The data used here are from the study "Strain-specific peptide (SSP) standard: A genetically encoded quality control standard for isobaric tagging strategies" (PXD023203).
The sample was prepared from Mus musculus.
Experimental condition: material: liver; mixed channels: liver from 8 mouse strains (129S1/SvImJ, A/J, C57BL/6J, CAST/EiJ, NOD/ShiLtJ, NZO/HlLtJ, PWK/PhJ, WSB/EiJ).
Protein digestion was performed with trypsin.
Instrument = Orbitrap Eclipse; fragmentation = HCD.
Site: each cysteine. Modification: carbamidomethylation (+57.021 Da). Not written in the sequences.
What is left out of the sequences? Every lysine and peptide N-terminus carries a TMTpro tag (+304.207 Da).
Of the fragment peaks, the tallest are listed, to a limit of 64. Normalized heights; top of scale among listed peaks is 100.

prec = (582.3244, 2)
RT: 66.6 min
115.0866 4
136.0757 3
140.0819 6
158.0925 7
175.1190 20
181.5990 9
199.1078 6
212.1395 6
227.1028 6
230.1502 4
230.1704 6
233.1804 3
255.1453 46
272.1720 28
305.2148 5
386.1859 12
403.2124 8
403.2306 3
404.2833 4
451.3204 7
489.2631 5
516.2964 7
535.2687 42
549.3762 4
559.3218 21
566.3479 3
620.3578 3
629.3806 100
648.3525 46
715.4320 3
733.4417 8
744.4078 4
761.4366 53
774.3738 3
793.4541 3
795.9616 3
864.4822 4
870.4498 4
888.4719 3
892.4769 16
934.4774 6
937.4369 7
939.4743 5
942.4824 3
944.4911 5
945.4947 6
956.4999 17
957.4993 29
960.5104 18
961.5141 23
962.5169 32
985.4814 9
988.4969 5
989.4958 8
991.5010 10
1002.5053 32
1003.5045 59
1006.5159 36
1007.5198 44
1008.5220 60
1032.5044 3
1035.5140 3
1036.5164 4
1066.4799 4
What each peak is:
158.09  y(1)-NH3
175.12  y(1)
255.15  y(2)-NH3
272.17  y(2)
305.21  whole tag
386.19  y(3)-NH3
403.21  y(3)
516.30  y(4)
535.27  b(2)
620.36  a(3)
629.38  y(5)
648.35  b(3)
733.44  a(4)
744.41  y(6)
761.44  b(4)
864.48  a(5)
892.48  b(5)
Likeliest peptide: S[+27.9949]DLLMPR
Confidence in the match: 0.90
PTMs: formylation on S1 | Theoretical neutral mass: 1162.6341 Da | Precursor error: +0.1 ppm | Bond coverage: 6 of 6 | Source protein: Alcohol dehydrogenase 1 (Adh1, P00329) | Taxon: Mus musculus | Observed mass: 1162.634 Da | Stretches of unproven order: none